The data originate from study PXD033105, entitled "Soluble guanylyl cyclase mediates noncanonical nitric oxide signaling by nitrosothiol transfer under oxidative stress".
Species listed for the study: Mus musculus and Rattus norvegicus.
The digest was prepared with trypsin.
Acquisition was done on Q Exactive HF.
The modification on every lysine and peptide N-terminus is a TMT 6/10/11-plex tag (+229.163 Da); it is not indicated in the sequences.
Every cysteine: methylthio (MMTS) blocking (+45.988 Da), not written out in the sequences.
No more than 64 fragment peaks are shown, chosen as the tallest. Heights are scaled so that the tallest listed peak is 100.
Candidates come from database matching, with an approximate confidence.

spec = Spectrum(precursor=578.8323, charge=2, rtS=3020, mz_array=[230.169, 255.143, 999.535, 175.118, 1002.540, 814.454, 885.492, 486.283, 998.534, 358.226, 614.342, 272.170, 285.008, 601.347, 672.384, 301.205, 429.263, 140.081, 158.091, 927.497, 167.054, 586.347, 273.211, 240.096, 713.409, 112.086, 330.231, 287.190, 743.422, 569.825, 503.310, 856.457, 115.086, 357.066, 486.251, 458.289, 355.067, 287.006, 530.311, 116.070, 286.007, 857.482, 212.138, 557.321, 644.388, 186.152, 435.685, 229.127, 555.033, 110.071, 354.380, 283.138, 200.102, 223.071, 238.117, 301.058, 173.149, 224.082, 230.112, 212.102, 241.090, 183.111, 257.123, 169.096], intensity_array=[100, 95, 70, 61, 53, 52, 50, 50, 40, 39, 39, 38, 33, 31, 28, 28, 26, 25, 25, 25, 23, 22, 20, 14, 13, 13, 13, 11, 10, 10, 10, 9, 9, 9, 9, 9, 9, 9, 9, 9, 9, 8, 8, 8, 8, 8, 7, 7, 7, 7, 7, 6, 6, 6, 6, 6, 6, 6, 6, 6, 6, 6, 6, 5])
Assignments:
* 175.118 = y1 +R
* 272.170 = y2 +P
* 287.190 = b1 +G
* 358.226 = b2 +A
* 486.283 = b3 +Q
* 614.342 = b4 +Q
* 713.409 = b5 +V
* 814.454 = b6 +T
* 885.492 = b7 +A
* 158.091 = y1-NH3
* 255.143 = y2-NH3
* 330.231 = a2
* 458.289 = a3
* 586.347 = a4
* 569.825 = precursor-H2O++
* 112.086 = imm. R-NH3
* 230.169 = tag ion
Peptide: GAQQVTAPR - high, 99%
Mods: only the fixed ones; Molecular formula: C46[13C]4H86N15[15N]O15; Mass error: -5.4 ppm; Explained intensity: 49%; Bonds covered: 8 of 8; Organism: Rattus norvegicus